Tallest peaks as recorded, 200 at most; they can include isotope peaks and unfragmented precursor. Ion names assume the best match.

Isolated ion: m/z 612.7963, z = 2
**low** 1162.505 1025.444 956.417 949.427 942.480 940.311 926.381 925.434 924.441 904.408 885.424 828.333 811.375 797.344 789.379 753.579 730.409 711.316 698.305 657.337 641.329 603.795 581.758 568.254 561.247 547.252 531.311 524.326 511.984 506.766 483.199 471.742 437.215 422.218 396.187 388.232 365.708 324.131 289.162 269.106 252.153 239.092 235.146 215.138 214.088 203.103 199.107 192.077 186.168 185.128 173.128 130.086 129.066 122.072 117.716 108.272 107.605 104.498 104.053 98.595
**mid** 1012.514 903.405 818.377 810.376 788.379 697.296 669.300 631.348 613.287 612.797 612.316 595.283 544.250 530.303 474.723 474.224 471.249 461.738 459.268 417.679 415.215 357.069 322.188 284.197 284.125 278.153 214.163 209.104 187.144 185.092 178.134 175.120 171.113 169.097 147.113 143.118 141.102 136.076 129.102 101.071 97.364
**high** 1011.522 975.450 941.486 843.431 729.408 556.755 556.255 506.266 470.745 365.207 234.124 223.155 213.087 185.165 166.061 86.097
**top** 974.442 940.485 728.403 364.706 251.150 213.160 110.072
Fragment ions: {"147.113": "y1", "278.153": "y2", "415.215": "y3", "544.250": "y4", "657.337": "y5", "788.379": "y6", "903.405": "y7", "974.442": "y8", "556.255": "y9++", "251.150": "b2", "322.188": "b3", "437.215": "b4", "568.254": "b5", "810.376": "b7", "474.224": "b8++", "129.102": "y1-H2O", "130.086": "y1-NH3", "547.252": "y9-H2O++", "223.155": "a2", "603.795": "prec-H2O++", "612.797": "prec++", "324.131": "int HAD", "86.097": "Imm-L/I", "104.053": "Imm-M", "110.072": "Imm-H", "252.153": "b2 iso1", "474.723": "b8++ iso1", "556.755": "y9++ iso1", "789.379": "y6 iso1", "811.375": "b7 iso1", "904.408": "y7 iso1", "975.450": "y8 iso1"}
Peptide: LHADMLEHMK (confidence 0.99)
PTMs: none; Monoisotopic mass: 1223.5791 Da; Intensity explained: 32%; Bond coverage: 9 of 9; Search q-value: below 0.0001; Observed mass: 1223.578 Da; Residues the ladder does not order: none
Likely also present: VLAPDPTAAAAAR (2+, m/z 612.34): y1 175.120, b2 213.160, b3 284.197, y4 388.232, y5 459.268, y6 530.303, y7 631.348, y8 728.403, y9 843.431, y10 940.485, y11 1011.522

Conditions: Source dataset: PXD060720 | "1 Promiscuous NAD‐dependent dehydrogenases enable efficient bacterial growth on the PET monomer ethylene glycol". Sampled organism(s): Paracoccus denitrificans SD1. Experimental condition: material: cells. Digestion of the proteins employed trypsin. MS instrument: Orbitrap Exploris 480 | fragmentation: HCD.